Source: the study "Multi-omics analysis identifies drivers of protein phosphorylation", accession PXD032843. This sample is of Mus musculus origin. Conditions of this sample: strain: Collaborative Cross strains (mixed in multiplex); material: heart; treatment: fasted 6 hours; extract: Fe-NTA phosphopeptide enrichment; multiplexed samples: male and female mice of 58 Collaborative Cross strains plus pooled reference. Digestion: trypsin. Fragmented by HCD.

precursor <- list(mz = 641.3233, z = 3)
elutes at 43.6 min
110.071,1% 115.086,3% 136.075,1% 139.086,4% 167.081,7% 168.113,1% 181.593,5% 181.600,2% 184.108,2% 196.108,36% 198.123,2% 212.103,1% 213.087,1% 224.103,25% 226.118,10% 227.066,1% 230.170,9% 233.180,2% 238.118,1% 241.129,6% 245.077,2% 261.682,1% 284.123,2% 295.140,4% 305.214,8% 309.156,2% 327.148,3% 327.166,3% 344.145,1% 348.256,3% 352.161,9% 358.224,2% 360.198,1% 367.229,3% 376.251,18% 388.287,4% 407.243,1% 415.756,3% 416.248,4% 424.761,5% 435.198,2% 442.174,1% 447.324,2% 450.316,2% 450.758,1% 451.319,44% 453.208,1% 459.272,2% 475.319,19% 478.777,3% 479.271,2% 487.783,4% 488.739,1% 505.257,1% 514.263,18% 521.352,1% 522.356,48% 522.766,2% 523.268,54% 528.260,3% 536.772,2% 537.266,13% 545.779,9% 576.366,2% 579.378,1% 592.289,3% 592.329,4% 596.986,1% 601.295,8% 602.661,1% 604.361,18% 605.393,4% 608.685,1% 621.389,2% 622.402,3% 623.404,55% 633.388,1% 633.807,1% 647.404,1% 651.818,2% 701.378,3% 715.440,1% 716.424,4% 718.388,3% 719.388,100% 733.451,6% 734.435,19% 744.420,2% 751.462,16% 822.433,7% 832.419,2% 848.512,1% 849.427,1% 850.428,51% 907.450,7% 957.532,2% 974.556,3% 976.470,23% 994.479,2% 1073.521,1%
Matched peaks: y1+ (451.319) | y2+ (522.356) | y2++ (261.682) | y3+ (623.404) | y4+ (751.462) | y5+ (848.512) | y5++ (424.761) | y7++ (536.772) | b1+ (376.251) | b2+ (475.319) | b3+ (604.361) | b4+ (719.388) | b5+ (850.428) | b6+ (907.450) | y3-H2O+ (605.393) | y4-H2O+ (733.451) | y4-NH3+ (734.435) | y4-H2O++ (367.229) | y5-H2O++ (415.756) | y5-NH3++ (416.248) | y6-H3PO4++ (459.272) | y7-H3PO4+ (974.556) | y7-H3PO4++ (487.783) | y7-NH3++ (528.260) | b4-H2O+ (701.378) | b5-H2O+ (832.419) | b7-H3PO4+ (976.470) | b8-H3PO4+ (1073.521) | a1+ (348.256) | a2+ (447.324) | a3+ (576.366) | a5+ (822.433) | int(PQ-CO) (198.123) | int(PQ) (226.118) | int(ED-H2O) (227.066) | int(ED) (245.077) | int(PQT-H2O) (309.156) | int(PQT) (327.166) | int(VED) (344.145) | cleaved tag (305.214)
Interpretation: [TMTpro]-AVEDMGS[Phospho]PQTAK[TMTpro] (very high)
Molecular formula: C66[13C]14H135N16[15N]4O29PS
Calculated mass: 1920.9513 Da
Protein match: Clustered mitochondria protein homolog (Cluh, Q5SW19)
Protein's organism: Mus musculus
Neutral mass: 1920.948 Da